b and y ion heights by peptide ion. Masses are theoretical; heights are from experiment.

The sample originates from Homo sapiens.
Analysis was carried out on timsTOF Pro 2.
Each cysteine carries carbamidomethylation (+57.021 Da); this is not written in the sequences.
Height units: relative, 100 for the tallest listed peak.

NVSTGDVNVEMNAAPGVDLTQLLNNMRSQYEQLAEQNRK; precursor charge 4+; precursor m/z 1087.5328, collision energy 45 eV
214.119; 50 [b2] | 402.198; 52 [b4] |
459.220; 34 [b5] | 545.315; 32 [y4] |
574.247; 44 [b6] | 673.315; 100 [b7] |
674.358; 33 [y5] | 787.358; 41 [b8] |
858.479; 27 [y7] | 886.427; 34 [b9] |
947.963; 66 [y15^2] | 1004.984; 13 [y16^2] |
1015.469; 17 [b10] | 1118.069; 45 [y18^2] |
1146.510; 66 [b11] | 1182.098; 22 [y19^2] |
1232.622; 41 [y20^2] | 1260.552; 46 [b12] |
1278.644; 30 [y10] | 1346.677; 28 [y22^2] |
1402.627; 31 [b14] | 1424.722; 25 [y24^2] |
1473.249; 54 [y25^2] | 1508.767; 41 [y26^2]

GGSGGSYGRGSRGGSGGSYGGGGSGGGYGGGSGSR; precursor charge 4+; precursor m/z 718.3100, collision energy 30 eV
370.670; 74 [y8^2] | 399.180; 7 [y9^2] |
427.691; 81 [y10^2] | 456.202; 56 [y11^2] |
463.226; 66 [y5] | 499.718; 66 [y12^2] |
520.247; 19 [y6] | 528.229; 85 [y13^2] |
556.739; 54 [y14^2] | 577.269; 78 [y7] |
585.250; 61 [y15^2] | 613.761; 38 [y16^2] |
695.293; 50 [y17^2] | 697.811; 64 [b17^2] |
740.332; 54 [y8] | 741.327; 40 [b18^2] |
779.343; 22 [b9] | 797.354; 53 [y9] |
822.859; 50 [b19^2] | 851.370; 27 [b20^2] |
854.375; 54 [y10] | 879.881; 62 [b21^2] |
908.391; 100 [b22^2] | 911.397; 54 [y11] |
936.902; 59 [b23^2] | 980.418; 59 [b24^2] |
1008.929; 73 [b25^2] | 1046.445; 22 [y26^2] |
1055.450; 62 [y13] | 1065.950; 59 [b27^2] |
1234.538; 69 [y29^2] | 1394.616; 7 [b17] |
1644.711; 26 [b19]

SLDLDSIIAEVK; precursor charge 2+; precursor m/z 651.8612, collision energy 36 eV
201.123; 2 [b2] | 246.181; 5 [y2] |
316.150; 51 [b3] | 375.224; 10 [y3] |
429.234; 11 [b4] | 446.261; 39 [y4] |
544.261; 14 [b5] | 559.345; 34 [y5] |
631.293; 5 [b6] | 672.429; 18 [y6] |
744.377; 2 [b7] | 759.461; 39 [y7] |
857.461; 2 [b8] | 874.488; 100 [y8] |
928.499; 1 [b9] | 987.572; 39 [y9] |
1057.541; 1 [b10] | 1102.599; 85 [y10] |
1156.610; 1 [b11] | 1215.683; 2 [y11]

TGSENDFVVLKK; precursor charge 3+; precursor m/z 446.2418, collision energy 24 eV
275.208; 74 [y2] | 388.292; 77 [y3] |
487.360; 30 [y4] | 586.429; 100 [y5] |
589.824; 46 [y10^2] | 604.221; 46 [b6] |
618.335; 70 [y11^2] | 733.497; 87 [y6] |
751.289; 75 [b7] | 848.524; 37 [y7] |
850.358; 42 [b8] | 962.567; 46 [y8] |
1091.609; 64 [y9]

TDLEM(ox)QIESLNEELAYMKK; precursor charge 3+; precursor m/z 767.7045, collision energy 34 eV
330.166; 41 [b3] | 406.248; 44 [y3] |
459.209; 37 [b4] | 569.312; 57 [y4] |
640.349; 40 [y5] | 663.342; 60 [y11^2] |
727.863; 100 [y12^2] | 734.303; 82 [b6] |
753.433; 47 [y6] | 784.405; 65 [y13^2] |
847.387; 25 [b7] | 848.435; 71 [y14^2] |
882.475; 10 [y7] | 921.952; 79 [y15^2] |
986.474; 69 [y16^2] | 1011.518; 40 [y8] |
1043.016; 10 [y17^2] | 1063.461; 17 [b9] |
1125.561; 24 [y9] | 1238.645; 30 [y10]

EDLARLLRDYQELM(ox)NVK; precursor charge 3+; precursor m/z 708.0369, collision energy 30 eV
360.224; 57 [y3] | 541.801; 73 [b9^2] |
585.299; 75 [b5] | 620.344; 84 [y5] |
656.322; 57 [y10^2] | 687.362; 100 [b11^2] |
749.386; 46 [y6] | 751.884; 47 [b12^2] |
808.426; 98 [b13^2] | 811.467; 82 [b7] |
877.445; 40 [y7] | 881.943; 43 [b14^2] |
938.965; 75 [b15^2] | 988.499; 89 [b16^2]

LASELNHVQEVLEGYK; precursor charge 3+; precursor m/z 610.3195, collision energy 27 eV
496.240; 23 [y4] | 561.283; 48 [b10^2] |
601.314; 80 [y10^2] | 658.336; 46 [y11^2] |
708.393; 43 [y6] | 714.878; 72 [y12^2] |
779.399; 34 [y13^2] | 822.915; 75 [y14^2] |
837.435; 7 [y7] | 858.434; 100 [y15^2] |
965.494; 29 [y8] | 1064.562; 33 [y9] |
1315.664; 7 [y11]

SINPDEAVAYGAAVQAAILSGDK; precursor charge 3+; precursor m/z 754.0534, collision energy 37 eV
201.123; 13 [b2] | 262.140; 6 [y2] |
315.166; 27 [b3] | 316.684; 17 [y6^2] |
319.161; 18 [y3] | 406.193; 15 [y4] |
501.285; 22 [y10^2] | 519.277; 53 [y5] |
527.246; 14 [b5] | 600.833; 12 [y13^2] |
632.361; 21 [y6] | 656.289; 8 [b6] |
682.364; 7 [y14^2] | 703.398; 25 [y7] |
727.326; 12 [b7] | 774.436; 43 [y8] |
826.394; 19 [b8] | 867.457; 13 [y18^2] |
897.431; 17 [b9] | 902.494; 100 [y9] |
973.497; 16 [y20^2] | 1001.563; 30 [y10] |
1030.518; 10 [y21^2] | 1060.495; 7 [b10] |
1072.600; 19 [y11] | 1117.516; 14 [b11] |
1143.637; 3 [y12] | 1188.553; 6 [b12] |
1200.658; 13 [y13] | 1259.590; 3 [b13] |
1363.722; 12 [y14] | 1434.759; 3 [y15]

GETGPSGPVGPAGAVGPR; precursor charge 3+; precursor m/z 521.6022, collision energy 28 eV
329.193; 53 [y3] | 362.709; 100 [y8^2] |
428.262; 69 [y4] | 499.299; 54 [y5] |
517.791; 86 [y12^2] | 556.320; 44 [y6] |
586.247; 58 [b7] | 609.833; 67 [y14^2] |
627.357; 69 [y7] | 638.344; 97 [y15^2] |
724.410; 76 [y8] | 781.432; 86 [y9] |
782.368; 91 [b9] | 839.389; 86 [b10] |
880.500; 50 [y10] | 977.553; 50 [y11] |
1034.574; 37 [y12] | 1121.606; 35 [y13] |
1135.538; 53 [b14]